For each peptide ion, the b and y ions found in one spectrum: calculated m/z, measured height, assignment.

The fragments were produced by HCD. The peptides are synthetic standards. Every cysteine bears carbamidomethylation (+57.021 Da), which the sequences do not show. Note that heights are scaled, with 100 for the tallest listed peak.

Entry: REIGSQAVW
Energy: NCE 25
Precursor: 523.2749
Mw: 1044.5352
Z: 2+
peak_mz: [205.097, 286.151, 304.166, 336.177, 371.696, 375.203, 399.235, 421.230, 456.257, 503.261, 543.289, 671.347, 742.384, 841.453]
intensity: [62, 1, 11, 7, 28, 1, 1, 4, 1, 1, 2, 14, 65, 100]
annotation: ["y1", "b2", "y2", "b6(2+)", "b7(2+)", "y3", "b3", "b8(2+)", "b4", "y4", "b5", "b6", "b7", "b8"]

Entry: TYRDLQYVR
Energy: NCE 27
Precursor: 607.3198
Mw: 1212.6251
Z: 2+
peak_mz: [175.119, 265.118, 274.187, 389.198, 397.214, 421.219, 437.251, 470.730, 475.264, 520.264, 536.246, 556.796, 565.309, 649.330, 678.393, 777.389, 793.420, 940.452, 1039.521]
intensity: [100, 17, 7, 8, 2, 18, 15, 15, 12, 6, 65, 12, 18, 8, 74, 35, 44, 41, 68]
annotation: ["y1", "b2", "y2", "b6(2+)", "y6(2+)", "b3", "y3", "b7(2+)", "y7(2+)", "b8(2+)", "b4", "y8(2+)", "y4", "b5", "y5", "b6", "y6", "b7", "b8"]

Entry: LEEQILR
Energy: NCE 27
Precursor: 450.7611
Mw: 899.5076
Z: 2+
peak_mz: [175.119, 243.134, 265.176, 288.203, 329.698, 372.177, 394.219, 401.287, 500.235, 529.346, 613.319, 658.388, 787.431]
intensity: [10, 37, 1, 13, 1, 3, 1, 12, 2, 20, 1, 100, 40]
annotation: ["y1", "b2", "y4(2+)", "y2", "y5(2+)", "b3", "y6(2+)", "y3", "b4", "y4", "b5", "y5", "y6"]

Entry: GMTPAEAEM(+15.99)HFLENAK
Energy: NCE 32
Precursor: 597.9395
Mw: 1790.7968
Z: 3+
peak_mz: [147.113, 189.069, 218.150, 290.117, 332.193, 429.727, 461.235, 503.245, 536.215, 574.320, 603.285, 667.806, 703.324, 721.388, 751.851, 858.447]
intensity: [100, 32, 13, 14, 13, 8, 7, 8, 11, 24, 15, 25, 42, 19, 61, 15]
annotation: ["y1", "b2", "y2", "b3", "y3", "y7(2+)", "y4", "y8(2+)", "b10(2+)", "y5", "y10(2+)", "y11(2+)", "y12(2+)", "y6", "y13(2+)", "y7"]

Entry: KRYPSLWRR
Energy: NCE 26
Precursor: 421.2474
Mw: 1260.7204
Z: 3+
peak_mz: [175.119, 259.153, 273.163, 285.203, 315.695, 316.679, 331.220, 373.221, 407.738, 448.267, 466.261, 489.269, 517.299, 544.312, 545.319, 567.320, 630.383]
intensity: [84, 16, 3, 11, 8, 7, 10, 13, 20, 6, 6, 90, 26, 100, 17, 7, 4]
annotation: ["y1", "y3(2+)", "b4(2+)", "b2", "y4(2+)", "b5(2+)", "y2", "b6(2+)", "y6(2+)", "b3", "b7(2+)", "y7(2+)", "y3", "b8(2+)", "b4", "y8(2+)", "y4"]

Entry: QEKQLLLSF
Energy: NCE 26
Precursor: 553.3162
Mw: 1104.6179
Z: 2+
peak_mz: [166.086, 253.118, 258.108, 314.177, 366.202, 370.719, 386.203, 427.261, 470.777, 479.286, 514.262, 627.346, 740.430, 848.524, 853.514, 940.546, 977.567]
intensity: [38, 100, 4, 1, 15, 13, 1, 12, 15, 3, 2, 6, 27, 6, 37, 7, 1]
annotation: ["y1", "y2", "b2", "b5(2+)", "y3", "b6(2+)", "b3", "b7(2+)", "b8(2+)", "y4", "b4", "b5", "b6", "y7", "b7", "b8", "y8"]

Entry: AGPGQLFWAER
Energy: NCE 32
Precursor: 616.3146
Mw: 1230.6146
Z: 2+
peak_mz: [129.066, 175.119, 226.119, 283.140, 304.162, 354.677, 375.199, 411.199, 475.248, 524.283, 552.285, 561.278, 580.796, 671.351, 708.346, 821.430, 857.430, 949.489, 1006.510, 1103.563]
intensity: [4, 19, 4, 56, 7, 1, 24, 7, 2, 4, 64, 55, 11, 2, 100, 85, 1, 25, 54, 7]
annotation: ["b2", "y1", "b3", "b4", "y2", "y5(2+)", "y3", "b5", "y7(2+)", "b6", "y9(2+)", "y4", "y10(2+)", "b7", "y5", "y6", "b8", "y7", "y8", "y9"]

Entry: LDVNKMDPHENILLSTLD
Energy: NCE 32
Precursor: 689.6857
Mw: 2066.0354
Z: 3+
peak_mz: [134.045, 229.118, 247.129, 328.187, 348.177, 435.209, 442.230, 525.755, 570.325, 590.277, 647.298, 701.365, 703.840, 760.382, 816.392, 816.924, 860.440, 910.964, 1050.504, 1179.546]
intensity: [8, 10, 33, 5, 1, 2, 7, 4, 6, 8, 45, 7, 100, 82, 76, 29, 4, 2, 2, 2]
annotation: ["y1", "b2", "y2", "b3", "y3", "y4", "b4", "b9(2+)", "b5", "b10(2+)", "b11(2+)", "b6", "b12(2+)", "b13(2+)", "b7", "b14(2+)", "b15(2+)", "b16(2+)", "b9", "b10"]

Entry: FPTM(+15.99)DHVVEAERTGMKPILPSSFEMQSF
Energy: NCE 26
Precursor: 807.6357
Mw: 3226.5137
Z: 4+
peak_mz: [166.086, 245.128, 253.118, 381.177, 719.355, 762.370, 795.392, 814.071, 859.387, 900.439, 906.109, 912.444, 949.789, 978.490, 992.475, 1021.486, 1028.503, 1078.529, 1085.045]
intensity: [77, 13, 100, 14, 8, 28, 7, 11, 8, 25, 74, 15, 51, 9, 52, 18, 11, 15, 12]
annotation: ["y1", "b2", "y2", "y3", "y19(3+)", "y20(3+)", "y21(3+)", "b22(3+)", "b15(2+)", "y16(2+)", "b24(3+)", "y24(3+)", "b25(3+)", "y17(2+)", "b26(3+)", "b27(3+)", "b18(2+)", "y19(2+)", "b19(2+)"]

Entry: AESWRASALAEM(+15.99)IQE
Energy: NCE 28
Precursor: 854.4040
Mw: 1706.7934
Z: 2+
peak_mz: [148.060, 201.087, 276.119, 288.119, 389.203, 486.749, 522.267, 536.238, 586.788, 630.299, 660.306, 665.281, 701.337, 716.848, 736.318, 780.877, 788.369, 849.402, 859.406, 920.439, 972.490, 1043.527, 1172.569, 1234.610, 1319.605, 1432.689]
intensity: [5, 9, 66, 3, 27, 12, 15, 13, 40, 15, 75, 7, 12, 10, 9, 11, 21, 6, 34, 2, 100, 69, 57, 5, 60, 56]
annotation: ["y1", "b2", "y2", "b3", "y3", "b9(2+)", "b10(2+)", "y4", "b11(2+)", "b5", "b12(2+)", "y5", "b6", "b13(2+)", "y6", "b14(2+)", "b7", "y7", "b8", "y8", "b9", "b10", "b11", "y11", "b12", "b13"]

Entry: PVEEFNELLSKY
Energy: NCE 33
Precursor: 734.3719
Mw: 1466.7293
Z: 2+
peak_mz: [182.081, 197.128, 310.176, 326.171, 397.208, 455.214, 510.292, 602.282, 623.376, 643.835, 716.325, 752.419, 845.368, 866.462, 958.452, 1013.530, 1071.536, 1142.573, 1158.568, 1271.615, 1370.684]
intensity: [5, 100, 49, 52, 53, 48, 30, 17, 18, 1, 13, 7, 39, 14, 19, 19, 4, 15, 2, 41, 12]
annotation: ["y1", "b2", "y2", "b3", "y3", "b4", "y4", "b5", "y5", "b11(2+)", "b6", "y6", "b7", "y7", "b8", "y8", "b9", "y9", "b10", "y10", "y11"]

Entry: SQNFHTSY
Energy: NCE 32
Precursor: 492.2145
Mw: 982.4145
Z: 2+
peak_mz: [182.081, 216.098, 269.113, 307.638, 330.141, 358.162, 370.161, 448.698, 477.209, 507.220, 614.268, 654.288, 715.316, 768.331, 802.348, 896.390]
intensity: [88, 100, 27, 2, 10, 2, 10, 2, 4, 53, 8, 19, 8, 53, 4, 2]
annotation: ["y1", "b2", "y2", "b5(2+)", "b3", "b6(2+)", "y3", "y7(2+)", "b4", "y4", "b5", "y5", "b6", "y6", "b7", "y7"]

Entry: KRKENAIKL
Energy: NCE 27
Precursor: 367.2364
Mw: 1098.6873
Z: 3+
peak_mz: [132.102, 260.197, 328.696, 364.214, 420.756, 444.318, 484.804, 486.303, 727.421, 840.505]
intensity: [73, 33, 7, 66, 100, 9, 33, 8, 37, 58]
annotation: ["y1", "y2", "b5(2+)", "b6(2+)", "b7(2+)", "y4", "b8(2+)", "y8(2+)", "b6", "b7"]

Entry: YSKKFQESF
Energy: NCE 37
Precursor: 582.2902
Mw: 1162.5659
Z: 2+
peak_mz: [166.086, 251.103, 253.118, 327.684, 379.198, 382.161, 391.713, 456.235, 457.243, 499.751, 500.759, 507.293, 510.219, 654.361, 657.288, 782.420, 785.383, 911.462, 913.478, 998.494, 1000.510]
intensity: [100, 17, 64, 1, 7, 2, 3, 3, 3, 8, 7, 8, 4, 14, 3, 9, 21, 6, 17, 3, 18]
annotation: ["y1", "b2", "y2", "b5(2+)", "b3", "y3", "b6(2+)", "b7(2+)", "y7(2+)", "b8(2+)", "y8(2+)", "b4", "y4", "b5", "y5", "b6", "y6", "b7", "y7", "b8", "y8"]